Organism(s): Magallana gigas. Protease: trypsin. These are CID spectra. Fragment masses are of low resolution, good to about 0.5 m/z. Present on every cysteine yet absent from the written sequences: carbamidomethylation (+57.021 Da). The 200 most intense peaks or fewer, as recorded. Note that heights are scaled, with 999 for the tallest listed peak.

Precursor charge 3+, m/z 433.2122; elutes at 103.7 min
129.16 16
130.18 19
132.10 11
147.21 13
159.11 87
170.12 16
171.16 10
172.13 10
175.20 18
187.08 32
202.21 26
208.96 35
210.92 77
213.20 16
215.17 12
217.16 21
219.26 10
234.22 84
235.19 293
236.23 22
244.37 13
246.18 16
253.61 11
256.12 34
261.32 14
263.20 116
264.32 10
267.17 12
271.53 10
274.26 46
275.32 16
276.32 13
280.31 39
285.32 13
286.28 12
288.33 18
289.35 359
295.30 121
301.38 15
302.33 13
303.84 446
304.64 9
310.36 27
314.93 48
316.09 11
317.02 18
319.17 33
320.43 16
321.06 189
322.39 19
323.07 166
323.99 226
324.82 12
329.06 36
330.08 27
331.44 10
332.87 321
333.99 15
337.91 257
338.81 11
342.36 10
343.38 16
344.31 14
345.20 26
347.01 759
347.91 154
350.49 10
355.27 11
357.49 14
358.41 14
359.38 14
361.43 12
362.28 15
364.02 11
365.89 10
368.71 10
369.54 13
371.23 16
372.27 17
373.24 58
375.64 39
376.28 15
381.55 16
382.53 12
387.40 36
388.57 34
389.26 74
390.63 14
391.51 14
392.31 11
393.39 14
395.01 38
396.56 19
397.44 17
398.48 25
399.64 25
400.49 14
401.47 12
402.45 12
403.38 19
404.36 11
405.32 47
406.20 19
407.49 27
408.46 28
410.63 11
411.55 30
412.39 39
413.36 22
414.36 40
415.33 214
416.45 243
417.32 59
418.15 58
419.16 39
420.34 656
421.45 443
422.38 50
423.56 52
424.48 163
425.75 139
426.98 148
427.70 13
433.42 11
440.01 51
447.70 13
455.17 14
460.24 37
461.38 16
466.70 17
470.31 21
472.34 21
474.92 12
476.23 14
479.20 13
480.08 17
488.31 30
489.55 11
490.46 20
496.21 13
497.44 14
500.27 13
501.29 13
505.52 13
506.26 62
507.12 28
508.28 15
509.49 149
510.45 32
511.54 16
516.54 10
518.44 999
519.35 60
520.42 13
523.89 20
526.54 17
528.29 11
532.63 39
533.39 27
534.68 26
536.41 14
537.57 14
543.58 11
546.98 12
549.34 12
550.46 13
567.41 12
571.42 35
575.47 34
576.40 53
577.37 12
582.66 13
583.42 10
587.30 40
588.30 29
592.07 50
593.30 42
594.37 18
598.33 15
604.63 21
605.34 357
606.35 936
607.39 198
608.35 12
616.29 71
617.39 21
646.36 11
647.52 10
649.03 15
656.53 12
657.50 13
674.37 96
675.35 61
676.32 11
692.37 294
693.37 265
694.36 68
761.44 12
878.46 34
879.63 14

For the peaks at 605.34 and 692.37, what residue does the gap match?
Difference 87.03, in line with serine (S) (residue mass 87.03).

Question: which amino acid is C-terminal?
K = lysine.

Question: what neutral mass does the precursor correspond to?
The m/z less the proton mass (1.00728), all multiplied by 3, is 1296.615 Da.

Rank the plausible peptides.
DFKDVSWWSK
How sure: 99%

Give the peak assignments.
{"159.11": "immonium W", "217.16": "y2-NH3", "234.22": "y2", "235.19": "a2", "263.20": "b2", "337.91": "b6-H2O++", "347.01": "b6++ or y5++", "373.24": "b3-H2O", "420.34": "y3", "506.26": "b4", "507.12": "b4 isotope", "509.49": "y8-H2O++", "518.44": "y8++", "605.34": "b5", "606.35": "y4", "607.39": "y4 isotope", "674.37": "b6-H2O", "692.37": "b6", "878.46": "b7", "879.63": "b7 isotope"}

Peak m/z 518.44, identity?
m/z 518.44, ion y8++, the last 8 residues (KDVSWWSK), charge 2+.

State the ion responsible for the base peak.
The peak at m/z 518.44 comes from y8++, that is, the last 8 residues (KDVSWWSK), charge 2+.

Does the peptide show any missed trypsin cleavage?
1, namely after K3.